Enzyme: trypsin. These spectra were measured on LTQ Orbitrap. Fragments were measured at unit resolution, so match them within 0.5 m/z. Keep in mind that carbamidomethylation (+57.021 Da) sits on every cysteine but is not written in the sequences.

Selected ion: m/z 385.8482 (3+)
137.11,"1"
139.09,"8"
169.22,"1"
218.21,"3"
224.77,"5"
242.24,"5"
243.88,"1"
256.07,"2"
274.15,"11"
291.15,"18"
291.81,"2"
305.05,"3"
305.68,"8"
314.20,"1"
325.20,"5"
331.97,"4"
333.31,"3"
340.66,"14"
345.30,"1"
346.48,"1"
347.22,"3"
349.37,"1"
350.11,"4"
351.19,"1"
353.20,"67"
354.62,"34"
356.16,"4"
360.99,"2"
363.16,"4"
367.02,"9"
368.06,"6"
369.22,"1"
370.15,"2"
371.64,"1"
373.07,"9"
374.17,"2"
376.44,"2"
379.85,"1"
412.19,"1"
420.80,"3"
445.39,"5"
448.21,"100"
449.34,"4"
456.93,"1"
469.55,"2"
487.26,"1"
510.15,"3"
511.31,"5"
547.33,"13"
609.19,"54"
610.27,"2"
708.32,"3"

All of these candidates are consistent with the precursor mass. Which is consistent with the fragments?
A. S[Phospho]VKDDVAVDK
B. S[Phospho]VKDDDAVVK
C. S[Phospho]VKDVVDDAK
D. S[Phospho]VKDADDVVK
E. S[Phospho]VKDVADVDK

Answer: C, S[Phospho]VKDVVDDAK. b and y ions matched: 4 for A, 5 for B, 15 for C, 5 for D and 9 for E.

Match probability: 99%
Matched peaks:
ion	m/z
y2	218.21
y4++	224.77
y5++	274.15
y3	333.31
p-H3PO4+++	353.20
b6++	354.62
b7-H3PO4++	363.16
b8-H3PO4++	420.80
y8++	445.39
y4	448.21
y4 isotope	449.34
b4	510.15
b5-H3PO4	511.31
y5	547.33
b5	609.19
b5 isotope	610.27
b6	708.32